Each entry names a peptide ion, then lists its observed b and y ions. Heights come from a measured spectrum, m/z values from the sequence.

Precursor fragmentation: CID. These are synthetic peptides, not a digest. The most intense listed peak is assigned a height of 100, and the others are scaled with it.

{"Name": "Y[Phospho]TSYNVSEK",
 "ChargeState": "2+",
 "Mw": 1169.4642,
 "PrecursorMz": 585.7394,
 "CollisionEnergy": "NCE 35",
 "mz_values": [276.155,345.085,363.187,413.701,432.117,462.256,464.225,576.299,595.180,709.223,739.362,808.291,826.394,895.323,927.442,1024.366],
 "intensity_values": [6,34,40,6,11,12,3,90,2,6,24,43,100,5,10,12],
 "assignment": ["y2","b2","y3","y7++","b3","y4","y8++","y5","b4","b5","y6","b6","y7","b7","y8","b8"]}

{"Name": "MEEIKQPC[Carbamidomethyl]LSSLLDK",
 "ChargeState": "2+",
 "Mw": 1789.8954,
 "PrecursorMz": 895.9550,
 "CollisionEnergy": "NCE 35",
 "mz_values": [261.090,375.224,390.133,488.308,503.217,575.340,631.312,644.850,662.372,701.392,759.371,765.913,775.456,822.902,830.435,856.423,935.487,1032.539,1129.538,1160.598,1216.570,1288.693,1401.777,1416.686,1529.770,1530.820,1644.797],
 "intensity_values": [2,2,17,1,10,3,4,5,6,9,37,5,3,3,2,1,3,100,3,25,2,16,2,2,3,2,4],
 "assignment": ["b2","y3","b3","y4","b4","y5","b5","y11++","y6","y12++","b6","y13++","y7","b14++","y14++","b7","y8","y9","b9","y10","b10","y11","y12","b12","b13","y13","b14"]}

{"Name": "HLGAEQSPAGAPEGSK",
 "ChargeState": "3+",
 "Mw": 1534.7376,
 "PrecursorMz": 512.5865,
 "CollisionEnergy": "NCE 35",
 "mz_values": [251.150,259.134,291.166,318.659,362.175,379.209,407.209,410.701,420.209,446.220,450.725,474.730,508.251,517.262,588.299,614.794,623.297,636.310,645.320,695.323,716.357,723.342,813.410,900.442],
 "intensity_values": [1,3,2,6,27,2,100,8,1,19,17,6,2,3,5,2,2,16,29,2,10,53,24,3],
 "assignment": ["b2","y5++","y3","b6++","b7++","b4","y9++","b8++","y4","b9++","y10++","b10++","b5","y5","y6","y13++","b13++","b6","y7","b15++","y8","b7","y9","y10"]}

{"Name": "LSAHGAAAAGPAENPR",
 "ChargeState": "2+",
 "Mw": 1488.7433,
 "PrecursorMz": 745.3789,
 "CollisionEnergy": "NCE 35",
 "mz_values": [272.160,386.215,406.206,409.219,452.735,466.241,477.244,515.257,537.278,541.273,586.294,608.315,609.802,645.321,679.352,683.347,688.837,740.369,750.389,807.411,811.406,882.443,904.464,953.480,975.501,1024.517,1081.538,1104.543,1218.586],
 "intensity_values": [15,21,3,18,2,11,4,5,29,2,3,40,87,29,57,49,11,54,18,33,88,84,2,80,4,38,100,19,19],
 "assignment": ["b3","y3","y8++","b4","b11++","b5","y10++","y4","b6","y12++","y5","b7","y13++","y14++","b8","y6","y15++","y7","b9","b10","y8","y9","b11","y10","b12","y11","y12","b13","b14"]}

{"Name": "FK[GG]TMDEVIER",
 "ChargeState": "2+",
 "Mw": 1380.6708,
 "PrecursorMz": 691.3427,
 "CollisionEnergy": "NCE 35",
 "mz_values": [304.162,390.214,417.246,491.261,516.314,604.287,617.808,622.302,645.357,737.329,760.384,866.371,891.424,965.440,992.472,1078.524,1207.566],
 "intensity_values": [6,32,11,11,9,3,15,4,17,7,13,4,24,7,100,7,4],
 "assignment": ["y2","b2","y3","b3","y4","b9++","y9++","b4","y5","b5","y6","b6","y7","b7","y8","b8","b9"]}